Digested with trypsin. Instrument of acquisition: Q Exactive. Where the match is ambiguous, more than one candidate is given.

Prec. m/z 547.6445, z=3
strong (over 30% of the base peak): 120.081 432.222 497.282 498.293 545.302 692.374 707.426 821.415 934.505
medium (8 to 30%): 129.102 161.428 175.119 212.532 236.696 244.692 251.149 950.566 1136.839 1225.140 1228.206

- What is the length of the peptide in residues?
  The peptide is 13 residues long.

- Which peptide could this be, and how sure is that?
  HLVFPLLEFLQER
ID confidence: high

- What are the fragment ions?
  120.081	imm(F)
175.119	y1
251.149	b2
432.222	y3
497.282	b4
545.302	y4
692.374	y5
707.426	b6
821.415	y6
934.505	y7

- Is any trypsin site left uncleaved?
  None present.